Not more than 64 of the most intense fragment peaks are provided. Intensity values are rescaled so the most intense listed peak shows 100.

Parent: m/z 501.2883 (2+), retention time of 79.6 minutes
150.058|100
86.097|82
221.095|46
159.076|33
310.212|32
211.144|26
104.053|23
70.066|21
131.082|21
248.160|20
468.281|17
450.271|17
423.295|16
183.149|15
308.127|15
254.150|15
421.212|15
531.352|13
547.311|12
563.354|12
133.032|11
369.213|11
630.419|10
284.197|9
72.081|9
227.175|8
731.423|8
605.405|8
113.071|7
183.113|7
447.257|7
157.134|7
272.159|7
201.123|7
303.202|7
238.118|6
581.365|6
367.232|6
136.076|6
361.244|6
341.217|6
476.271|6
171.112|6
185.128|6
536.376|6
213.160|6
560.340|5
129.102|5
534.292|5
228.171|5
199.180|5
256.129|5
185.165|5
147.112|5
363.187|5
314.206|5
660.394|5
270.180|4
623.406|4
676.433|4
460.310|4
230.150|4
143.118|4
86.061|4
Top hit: GTPLVILSAM [99%]
Mods: none | Monoisotopic mass: 1000.5627 Da | Error: -0.7 ppm | Share of listed intensity explained: 74% | Backbone bonds with an ion: 8 of 9 | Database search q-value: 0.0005 | Protein: Pyruvate carboxylase (PSYICH_LOCUS11609, A0A9P0CYZ9) | Species: Psylliodes chrysocephalus | Residues whose order the peaks leave open: G1-T2
Marked peaks:
150.058|100 y1+
86.097|82 imm(L/I)
221.095|46 y2+
159.076|33 b2+
310.212|32 internal PLV
211.144|26 internal PL
104.053|23 imm(M)
70.066|21 imm(P)
131.082|21 a2+
248.160|20 unknown
468.281|17 b5+
450.271|17 b5-H2O+
423.295|16 internal PLVI
183.149|15 internal PL-CO
308.127|15 y3+
254.150|15 internal LSA-H2O
421.212|15 y4+
531.352|13 unknown
547.311|12 unknown
563.354|12 b6-H2O+
133.032|11 unknown
369.213|11 b4+
630.419|10 unknown
284.197|9 unknown
72.081|9 imm(V)
227.175|8 internal IL
731.423|8 unknown
605.405|8 unknown
113.071|7 unknown
183.113|7 internal LS-H2O
447.257|7 unknown
157.134|7 unknown
272.159|7 internal LSA
201.123|7 internal LS
303.202|7 unknown
238.118|6 b3-H2O+
581.365|6 b6+
367.232|6 unknown
136.076|6 unknown
361.244|6 unknown
341.217|6 a4+
476.271|6 unknown
171.112|6 unknown
185.128|6 unknown
536.376|6 internal PLVIL
213.160|6 internal LV
560.340|5 unknown
129.102|5 unknown
534.292|5 y5+
228.171|5 unknown
199.180|5 internal IL-CO
256.129|5 b3+
185.165|5 internal LV-CO
147.112|5 unknown
363.187|5 unknown
314.206|5 internal ILS
660.394|5 unknown
270.180|4 unknown
623.406|4 unknown
676.433|4 b7-H2O+
460.310|4 unknown
230.150|4 unknown
143.118|4 unknown
86.061|4 unknown

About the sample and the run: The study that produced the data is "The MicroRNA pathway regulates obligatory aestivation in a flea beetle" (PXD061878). The sample derives from Psylliodes chrysocephalus. Sample details: material: whole body, adult females (pool of 4). The sample was digested using trypsin. Spectra were acquired by HCD fragmentation; the instrument was Q Exactive.